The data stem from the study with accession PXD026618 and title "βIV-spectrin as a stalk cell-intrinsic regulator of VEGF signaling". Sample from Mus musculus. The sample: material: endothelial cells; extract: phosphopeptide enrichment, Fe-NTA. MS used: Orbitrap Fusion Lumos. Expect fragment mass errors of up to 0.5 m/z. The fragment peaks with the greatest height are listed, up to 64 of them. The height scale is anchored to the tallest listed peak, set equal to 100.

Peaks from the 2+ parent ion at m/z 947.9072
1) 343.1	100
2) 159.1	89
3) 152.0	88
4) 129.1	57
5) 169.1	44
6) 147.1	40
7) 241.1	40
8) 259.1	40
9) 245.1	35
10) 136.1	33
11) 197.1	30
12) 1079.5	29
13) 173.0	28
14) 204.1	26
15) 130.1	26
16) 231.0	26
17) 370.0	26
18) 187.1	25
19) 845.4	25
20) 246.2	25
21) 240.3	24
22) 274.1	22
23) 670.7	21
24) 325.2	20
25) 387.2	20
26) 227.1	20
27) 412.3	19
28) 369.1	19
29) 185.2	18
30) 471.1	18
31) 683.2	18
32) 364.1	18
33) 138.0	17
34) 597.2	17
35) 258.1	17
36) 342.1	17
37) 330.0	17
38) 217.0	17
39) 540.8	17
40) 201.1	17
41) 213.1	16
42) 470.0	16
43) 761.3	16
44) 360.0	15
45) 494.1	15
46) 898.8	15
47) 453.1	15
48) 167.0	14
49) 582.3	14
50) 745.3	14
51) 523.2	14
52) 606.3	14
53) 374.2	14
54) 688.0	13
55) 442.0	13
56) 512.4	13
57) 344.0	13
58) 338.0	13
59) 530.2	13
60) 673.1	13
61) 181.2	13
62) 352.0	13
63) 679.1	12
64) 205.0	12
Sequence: KEESEDSFTFGQS[Phospho]PVK
P(correct): 98%
Alternatives: none found
Elemental formula: C79H120N19O33P
Calculated mass: 1893.8034 Da
Intensity explained: 28%
Backbone bonds with an ion: 4 of 15
Protein: S1 RNA-binding domain-containing protein 1 (Srbd1, Q497V5)
Organism: Mus musculus
Precursor neutral mass: 1893.800 Da
Residues whose order the peaks leave open: K1-E2, S4-S13, P14-V15
Ion assignments:
343.1 y3
129.1 y1-H2O
147.1 y1
241.1 b2-NH3
1079.5 y10-H3PO4
370.0 b3-NH3
845.4 y8-H3PO4
325.2 y3-H2O
387.2 b3
412.3 y4-H3PO4
369.1 b3-H2O
597.2 y6-H3PO4
258.1 b2